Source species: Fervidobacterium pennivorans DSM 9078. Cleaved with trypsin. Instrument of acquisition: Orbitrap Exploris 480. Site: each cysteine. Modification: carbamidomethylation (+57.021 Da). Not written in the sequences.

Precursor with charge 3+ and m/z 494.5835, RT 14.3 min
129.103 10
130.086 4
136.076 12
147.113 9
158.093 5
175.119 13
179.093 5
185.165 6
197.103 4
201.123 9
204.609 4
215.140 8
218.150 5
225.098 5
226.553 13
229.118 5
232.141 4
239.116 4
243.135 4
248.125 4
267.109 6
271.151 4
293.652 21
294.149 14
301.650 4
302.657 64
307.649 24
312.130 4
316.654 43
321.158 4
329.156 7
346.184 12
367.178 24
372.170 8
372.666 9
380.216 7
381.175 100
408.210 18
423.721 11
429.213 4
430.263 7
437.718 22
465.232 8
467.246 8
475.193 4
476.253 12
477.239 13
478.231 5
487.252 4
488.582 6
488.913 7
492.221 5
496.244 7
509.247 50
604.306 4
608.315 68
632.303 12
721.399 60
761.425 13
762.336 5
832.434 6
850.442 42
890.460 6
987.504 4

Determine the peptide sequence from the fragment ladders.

Precursor m/z = 494.5835, charge = 3+, neutral mass = 1480.729 Da.

Take water plus a proton (19.018) as the start and read the y series from the C-terminus:
y1 175.119: +156.101 = R
y2 232.141: +57.022 = G
y3 346.184: +114.043 = N
y4 509.247: +163.063 = Y
y5 608.315: +99.068 = V
y6 721.399: +113.084 = L/I
y7 850.442: +129.043 = E
y8 987.504: +137.062 = H
From the last y ion to the whole peptide (MH+): 494.23 = a gap of unknown composition

Start at 1.007 (a proton) and follow the b series from the N-terminus:
b2 271.151: +270.144 = a gap consistent with N + R
b3 408.210: +137.059 = H
b5 632.303: +224.093 = a gap consistent with H + S

Between the cleavages of b 408.210 and y 987.504, by the precursor mass: 87.03 = S

The steps fix [gap 270.144]HSHELVYNGR, where a mass stands for residues that they leave open. I and L are not distinguished.

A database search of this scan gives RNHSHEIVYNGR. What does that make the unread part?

RN accounts for the 270.144 gap (calc. 270.144).
Whole peptide: calculated 1480.728 Da, measured 1480.729.

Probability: 0.99
Peak assignments: b6^2+ (381.175) | y5 (608.315) | y6 (721.399) | y4 (509.247) | b5^2+ (316.654) | y7 (850.442) | b5-18^2+ (307.649) | b7^2+ (437.718) | b3 (408.210) | y1 (175.119) | imm Y (136.076) | y3 (346.184) | b5 (632.303) | b6-17^2+ (372.666) | b6-18^2+ (372.170) | int(EI-28) (215.140) | a3 (380.216) | precursor-17^3+ (488.913) | y3-17 (329.156) | precursor-18^3+ (488.582) | y7-18 (832.434) | int(HE) (267.109) | y4-17 (492.221) | int(HS) (225.098) | y1-17 (158.093) | b3^2+ (204.609) | b8^2+ (487.252) | a5 (604.306) | b2 (271.151) | y8 (987.504) | y2 (232.141) | int(HS-28) (197.103) | b4^2+ (248.125) | int(HE-28) (239.116) | int(EI) (243.135)